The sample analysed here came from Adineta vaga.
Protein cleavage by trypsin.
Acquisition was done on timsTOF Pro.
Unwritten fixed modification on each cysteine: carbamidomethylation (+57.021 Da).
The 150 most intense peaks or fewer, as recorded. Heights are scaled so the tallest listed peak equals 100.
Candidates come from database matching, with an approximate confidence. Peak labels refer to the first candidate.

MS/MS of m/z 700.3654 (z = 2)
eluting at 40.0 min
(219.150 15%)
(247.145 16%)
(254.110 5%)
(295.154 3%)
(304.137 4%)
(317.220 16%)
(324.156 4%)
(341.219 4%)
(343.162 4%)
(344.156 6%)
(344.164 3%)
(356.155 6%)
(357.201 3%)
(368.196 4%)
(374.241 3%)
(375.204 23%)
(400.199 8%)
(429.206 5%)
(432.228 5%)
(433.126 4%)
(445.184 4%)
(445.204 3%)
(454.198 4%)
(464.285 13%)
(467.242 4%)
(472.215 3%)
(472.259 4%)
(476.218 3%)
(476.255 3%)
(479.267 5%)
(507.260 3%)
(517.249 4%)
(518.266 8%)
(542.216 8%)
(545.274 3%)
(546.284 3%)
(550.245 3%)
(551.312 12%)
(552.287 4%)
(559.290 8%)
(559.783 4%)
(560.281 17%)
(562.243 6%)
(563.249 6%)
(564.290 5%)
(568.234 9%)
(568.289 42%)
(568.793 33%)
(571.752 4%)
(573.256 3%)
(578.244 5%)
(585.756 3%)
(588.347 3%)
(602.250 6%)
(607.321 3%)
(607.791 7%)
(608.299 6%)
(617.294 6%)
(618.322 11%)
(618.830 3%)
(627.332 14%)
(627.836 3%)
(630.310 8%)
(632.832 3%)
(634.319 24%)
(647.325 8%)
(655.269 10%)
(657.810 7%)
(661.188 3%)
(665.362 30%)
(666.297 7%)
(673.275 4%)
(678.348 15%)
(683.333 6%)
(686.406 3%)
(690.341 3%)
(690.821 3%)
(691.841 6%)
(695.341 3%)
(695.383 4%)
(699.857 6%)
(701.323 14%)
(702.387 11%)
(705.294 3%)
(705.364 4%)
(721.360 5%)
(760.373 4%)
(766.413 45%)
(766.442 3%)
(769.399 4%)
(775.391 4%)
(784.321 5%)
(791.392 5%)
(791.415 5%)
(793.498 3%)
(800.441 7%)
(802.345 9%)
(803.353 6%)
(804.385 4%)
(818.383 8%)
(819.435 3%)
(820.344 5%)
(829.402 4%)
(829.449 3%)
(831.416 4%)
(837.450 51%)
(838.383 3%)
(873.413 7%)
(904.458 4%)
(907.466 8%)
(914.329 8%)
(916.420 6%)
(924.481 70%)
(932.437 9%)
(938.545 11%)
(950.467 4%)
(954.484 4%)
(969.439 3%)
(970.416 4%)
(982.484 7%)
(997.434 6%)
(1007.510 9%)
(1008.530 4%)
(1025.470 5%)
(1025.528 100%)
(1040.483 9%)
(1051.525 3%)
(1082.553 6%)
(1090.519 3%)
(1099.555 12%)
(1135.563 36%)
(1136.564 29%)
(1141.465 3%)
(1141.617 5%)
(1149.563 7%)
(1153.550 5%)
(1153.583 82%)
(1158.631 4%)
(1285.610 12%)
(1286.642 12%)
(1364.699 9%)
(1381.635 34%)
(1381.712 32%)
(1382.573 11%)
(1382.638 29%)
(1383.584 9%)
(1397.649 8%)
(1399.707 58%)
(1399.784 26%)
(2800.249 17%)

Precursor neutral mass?
With 1.00728 as the proton mass, (m/z − 1.00728) × 2 = 1398.716 Da.

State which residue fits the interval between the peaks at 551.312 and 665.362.
A gap of 114.050 fits asparagine (N), residue mass 114.043.

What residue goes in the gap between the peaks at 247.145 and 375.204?
The interval measures 128.059 and matches glutamine (Q), residue mass 128.059.

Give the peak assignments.
ion	m/z
a2	219.150
b2	247.145
y3	317.220
b3	375.204
y4	464.285
b4	476.255
b5-H2O	545.274
y5	551.312
y11-H2O(2+)	568.289
y11-H2O(2+) 13C	568.793
b6-NH3	617.294
y12-NH3(2+)	618.322
b6	634.319
y6	665.362
y7	766.413
y8-H2O	819.435
y8	837.450
y9-NH3	907.466
y9	924.481
y10-H2O	1007.510
y10	1025.528
y11-H2O	1135.563
y11-H2O 13C	1136.564
y11	1153.583

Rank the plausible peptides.
1. FVQTSATNSFIGK (0.99)

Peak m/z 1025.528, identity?
m/z 1025.528 = y10; the last 10 residues (TSATNSFIGK), charge 1+.

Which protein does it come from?
Uncharacterized protein (IZO911_LOCUS3600, A0A813P1B3, Adineta steineri), residues 399 to 411; it is shared, with other genes numbering 4.

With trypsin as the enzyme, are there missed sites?
Missed sites: 0.

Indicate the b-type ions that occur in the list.
b2, b3, b4 and b6.